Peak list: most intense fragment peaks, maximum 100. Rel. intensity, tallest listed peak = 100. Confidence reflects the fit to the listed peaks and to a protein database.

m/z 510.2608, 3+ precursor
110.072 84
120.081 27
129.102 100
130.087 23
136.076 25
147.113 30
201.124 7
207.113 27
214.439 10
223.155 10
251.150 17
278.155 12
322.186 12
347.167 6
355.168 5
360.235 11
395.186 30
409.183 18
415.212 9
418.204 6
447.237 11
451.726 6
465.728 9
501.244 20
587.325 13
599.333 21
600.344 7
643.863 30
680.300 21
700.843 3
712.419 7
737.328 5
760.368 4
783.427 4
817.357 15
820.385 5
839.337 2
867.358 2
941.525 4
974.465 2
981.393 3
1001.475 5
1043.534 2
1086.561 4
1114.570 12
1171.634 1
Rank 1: SFSRSDHLALHMK, secure
Modifications: none; Formula: C66H105N21O19S; Monoisotopic mass: 1527.7616 Da; Explained intensity: 70%; Bonds covered: 7 of 12; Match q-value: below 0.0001; Observed mass: 1527.761 Da
Peak labels:
m/z 129.10: y1-H2O
m/z 110.07: immonium H
m/z 147.11: y1
m/z 120.08: immonium F
m/z 207.11: a2
m/z 130.09: y1-NH3
m/z 680.30: b6
m/z 599.33: y5
m/z 501.24: b9 2+
m/z 409.18: b7 2+
m/z 251.15: internal HL
m/z 817.36: b7
m/z 278.16: y2
m/z 1114.57: b10
m/z 322.19: internal HLA
m/z 223.16: internal HL-CO
m/z 415.21: y3
m/z 465.73: b8 2+
m/z 712.42: y6
m/z 1001.48: b9

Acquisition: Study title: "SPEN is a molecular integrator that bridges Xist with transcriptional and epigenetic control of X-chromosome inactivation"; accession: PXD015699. The material is from Mus musculus. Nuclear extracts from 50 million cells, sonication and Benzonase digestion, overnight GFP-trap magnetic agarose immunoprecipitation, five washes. Sample details: material: nuclear extract; extract: GFP-trap immunoprecipitate. Enzyme: trypsin. Fragment spectra were generated by HCD and measured on Q Exactive HF-X.